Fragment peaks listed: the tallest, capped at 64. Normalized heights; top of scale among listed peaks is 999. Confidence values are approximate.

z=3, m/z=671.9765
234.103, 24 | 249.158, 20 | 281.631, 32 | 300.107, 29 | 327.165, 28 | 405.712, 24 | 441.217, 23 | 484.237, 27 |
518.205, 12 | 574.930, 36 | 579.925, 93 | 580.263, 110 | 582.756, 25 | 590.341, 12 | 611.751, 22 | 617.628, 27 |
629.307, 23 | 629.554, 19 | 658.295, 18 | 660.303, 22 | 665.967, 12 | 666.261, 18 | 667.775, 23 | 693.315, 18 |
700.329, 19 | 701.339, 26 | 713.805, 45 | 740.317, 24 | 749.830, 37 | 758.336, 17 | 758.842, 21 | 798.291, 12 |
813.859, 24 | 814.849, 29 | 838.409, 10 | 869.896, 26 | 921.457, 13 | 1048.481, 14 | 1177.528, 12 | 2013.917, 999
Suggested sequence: YLHSQAHEETDDAQIEK
Estimated confidence: 90%
Mods: none
Formula: C85H128N24O33
Theoretical neutral mass: 2012.9076 Da
Mass error: +0.1 ppm
Intensity explained: 67%
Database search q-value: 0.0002
Protein match: Membrane fusion protein, multidrug efflux system (SAMN05444388_102477, A0A1M5JDU9)
Labelled peaks:
prec+ 2013.917
y10-H2O++ 580.263
b12++ 713.805
y16+++ 617.628
b15++ 869.896
b13-H2O++ 740.317
b5+ 629.307
a2+ 249.158
b6+ 700.329
y12++ 693.315
y9+ 1048.481
y10+ 1177.528
prec-H2O+++ 665.967

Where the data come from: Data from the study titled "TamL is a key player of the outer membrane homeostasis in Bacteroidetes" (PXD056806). Derived from Flavobacterium johnsoniae. The sample: medium: CYE medium. The enzyme used for digestion was trypsin. Spectra were acquired on timsTOF Pro.